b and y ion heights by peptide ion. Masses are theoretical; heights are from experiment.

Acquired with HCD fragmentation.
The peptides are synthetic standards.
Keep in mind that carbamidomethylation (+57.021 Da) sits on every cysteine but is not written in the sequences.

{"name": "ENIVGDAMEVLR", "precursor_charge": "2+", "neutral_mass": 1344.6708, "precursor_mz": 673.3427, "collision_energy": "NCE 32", "masses": [175.119, 244.093, 288.203, 357.177, 387.271, 456.245, 516.314, 647.354, 718.392, 833.419, 890.440, 989.508, 1102.593], "heights": [80, 609, 40, 240, 40, 20, 40, 80, 240, 120, 999, 679, 110], "label": ["y1", "b2", "y2", "b3", "y3", "b4", "y4", "y5", "y6", "y7", "y8", "y9", "y10"]}

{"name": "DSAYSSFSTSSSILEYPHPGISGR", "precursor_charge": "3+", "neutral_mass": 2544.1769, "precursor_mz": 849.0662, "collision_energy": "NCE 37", "masses": [175.119, 203.066, 232.140, 274.103, 319.172, 362.198, 410.725, 432.257, 437.167, 489.278, 524.199, 556.778, 586.331, 613.320, 723.390, 820.442, 850.934, 894.450, 983.506, 1055.016, 1112.548, 1225.632, 1338.716, 1425.749, 1512.781, 1599.812, 1700.860], "heights": [70, 180, 40, 190, 120, 30, 30, 40, 60, 100, 20, 20, 999, 20, 120, 959, 30, 20, 440, 20, 300, 350, 80, 110, 70, 50, 30], "label": ["y1", "b2", "y2", "b3", "y3", "y7++", "y8++", "y4", "b4", "y5", "b5", "y10++", "y6", "y11++", "y7", "y8", "y16++", "y17++", "y9", "y20++", "y10", "y11", "y12", "y13", "y14", "y15", "y16"]}

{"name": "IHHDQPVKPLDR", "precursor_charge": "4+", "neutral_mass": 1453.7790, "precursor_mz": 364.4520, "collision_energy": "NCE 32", "masses": [175.119, 194.608, 250.645, 251.150, 252.122, 275.504, 290.146, 314.692, 316.151, 364.677, 388.209, 402.219, 403.230, 412.753, 447.906, 500.283, 503.236, 602.825, 628.378, 631.295, 727.446, 824.499], "heights": [360, 20, 230, 150, 40, 40, 130, 60, 60, 20, 70, 20, 250, 80, 50, 999, 70, 30, 210, 70, 70, 40], "label": ["y1", "b3++", "y4++", "b2", "b4++", "y7+++", "y2", "y5++", "b5++", "b6++", "b3", "y10+++", "y3", "y7++", "y11+++", "y4", "b4", "y10++", "y5", "b5", "y6", "y7"]}